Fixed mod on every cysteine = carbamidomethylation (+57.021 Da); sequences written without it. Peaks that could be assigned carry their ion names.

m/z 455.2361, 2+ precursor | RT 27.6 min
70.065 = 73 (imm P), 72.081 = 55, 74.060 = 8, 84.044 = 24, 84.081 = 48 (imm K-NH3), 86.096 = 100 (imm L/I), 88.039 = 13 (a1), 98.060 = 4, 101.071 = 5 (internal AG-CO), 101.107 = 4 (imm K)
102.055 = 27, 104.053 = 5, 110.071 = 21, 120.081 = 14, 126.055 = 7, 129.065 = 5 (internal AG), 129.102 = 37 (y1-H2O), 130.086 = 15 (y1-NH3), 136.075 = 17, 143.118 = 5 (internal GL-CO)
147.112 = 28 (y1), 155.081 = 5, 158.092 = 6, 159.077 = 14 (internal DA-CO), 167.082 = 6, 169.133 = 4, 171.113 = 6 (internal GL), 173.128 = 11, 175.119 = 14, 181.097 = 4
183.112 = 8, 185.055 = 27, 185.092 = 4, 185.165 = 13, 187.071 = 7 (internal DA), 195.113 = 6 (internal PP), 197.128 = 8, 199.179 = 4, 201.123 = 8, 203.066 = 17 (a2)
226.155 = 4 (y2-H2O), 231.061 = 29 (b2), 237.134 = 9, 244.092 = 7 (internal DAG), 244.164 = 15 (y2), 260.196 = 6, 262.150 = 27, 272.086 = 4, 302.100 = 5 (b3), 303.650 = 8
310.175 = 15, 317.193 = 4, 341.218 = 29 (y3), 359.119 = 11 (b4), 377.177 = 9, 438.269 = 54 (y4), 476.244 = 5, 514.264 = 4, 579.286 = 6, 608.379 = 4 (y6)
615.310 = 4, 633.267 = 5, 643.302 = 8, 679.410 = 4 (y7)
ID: DDAGLPPPK (high)
Elemental formula: C40H64N10O14
Error: -3.0 ppm
Share of listed intensity explained: 57%
Taxon: Homo sapiens
Order not fixed by the main ion series: none
Probably mixed in: VREEEIEVDSR/3 at m/z 454.23, with 175.119 -> y1, 262.150 -> y2, 377.177 -> y3, 476.244 -> y4, 514.264 -> b4, 643.302 -> b5

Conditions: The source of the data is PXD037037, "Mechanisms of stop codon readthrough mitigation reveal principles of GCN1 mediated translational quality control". Organisms in this study: Caenorhabditis elegans and Homo sapiens. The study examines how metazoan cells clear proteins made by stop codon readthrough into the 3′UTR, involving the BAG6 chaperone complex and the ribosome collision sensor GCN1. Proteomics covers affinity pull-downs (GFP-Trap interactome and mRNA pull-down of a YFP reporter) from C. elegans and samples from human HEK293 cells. Proteolysis was carried out with trypsin. Spectra were recorded on Q Exactive HF using HCD fragmentation.